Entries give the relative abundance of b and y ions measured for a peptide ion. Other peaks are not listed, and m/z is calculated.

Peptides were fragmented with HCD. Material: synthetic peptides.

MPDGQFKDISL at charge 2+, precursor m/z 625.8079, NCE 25
132.102	22	y1+
219.134	53	y2+
229.101	7	b2+
332.218	3	y3+
344.127	7	b3+
401.149	4	b4+
460.203	10	b8++
516.745	17	b9++
529.208	11	b5+
560.288	100	y10++
575.340	7	y5+
676.276	5	b6+
722.408	15	y6+
804.371	9	b7+
907.488	12	y8+
919.398	15	b8+
1022.515	20	y9+
1032.482	51	b9+
1119.568	33	y10+

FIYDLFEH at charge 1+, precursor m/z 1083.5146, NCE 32
156.077	82	y1+
261.160	68	b2+
285.119	37	y2+
424.223	7	b3+
432.188	49	y3+
539.250	100	b4+
545.272	29	y4+
652.334	20	b5+
660.299	8	y5+
799.403	8	b6+
823.362	21	y6+

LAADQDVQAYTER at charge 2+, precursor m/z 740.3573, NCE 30
175.119	14	y1+
185.128	86	b2+
256.166	17	b3+
304.162	10	y2+
371.193	24	b4+
405.209	40	y3+
499.251	9	b5+
568.273	40	y4+
614.278	12	b6+
639.310	64	y5+
767.368	100	y6+
866.437	59	y7+
981.464	79	y8+
1109.522	42	y9+
1224.549	47	y10+
1295.586	48	y11+
1366.623	12	y12+

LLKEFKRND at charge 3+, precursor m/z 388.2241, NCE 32
134.045	2	y1+
227.175	2	b2+
340.180	6	y5++
404.189	16	y3+
404.701	3	y6++
468.749	55	y7++
525.291	25	y8++
532.284	20	y4+
679.352	56	y5+
808.395	100	y6+
936.490	8	y7+

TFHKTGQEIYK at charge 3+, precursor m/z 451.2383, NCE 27
147.113	9	y1+
249.123	9	b2+
310.176	9	y2+
386.182	4	b3+
400.706	1	b7++
423.260	4	y3+
465.227	6	b8++
483.766	11	y8++
514.277	1	b4+
521.769	7	b9++
552.303	100	y4+
603.301	3	b10++
625.830	10	y10++
737.383	4	y6+
838.430	12	y7+
929.448	2	b8+
966.525	4	y8+
1042.532	1	b9+

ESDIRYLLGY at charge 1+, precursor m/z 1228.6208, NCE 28
601.294	3	b5+
764.357	2	b6+
784.435	2	y6+
877.441	2	b7+
897.519	100	y7+
990.525	3	b8+
1012.546	1	y8+
1047.547	3	b9+
1099.578	7	y9+

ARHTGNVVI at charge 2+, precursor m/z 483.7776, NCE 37
132.102	8	y1+
228.146	5	b2+
231.170	10	y2+
233.630	2	b4++
262.140	11	b5++
319.162	92	b6++
365.204	8	b3+
368.696	20	b7++
466.252	2	b4+
523.274	10	b5+
637.316	100	b6+
736.385	32	b7+
835.453	4	b8+

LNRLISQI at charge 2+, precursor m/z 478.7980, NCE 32
132.102	34	y1+
228.134	4	b2+
249.163	6	b4++
260.160	5	y2+
305.705	5	b5++
347.193	5	y3+
349.221	7	b6++
384.235	38	b3+
413.251	5	b7++
422.256	18	y7++
497.319	53	b4+
610.404	100	b5+
697.436	41	b6+
729.462	7	y6+
825.494	51	b7+
843.505	15	y7+

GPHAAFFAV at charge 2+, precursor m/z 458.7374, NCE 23
118.086	58	y1+
189.123	48	y2+
291.145	1	b6++
292.140	2	b3+
336.192	3	y3+
363.178	4	b4+
364.679	14	b7++
400.198	19	b8++
434.215	8	b5+
581.283	22	b6+
728.352	82	b7+
799.389	100	b8+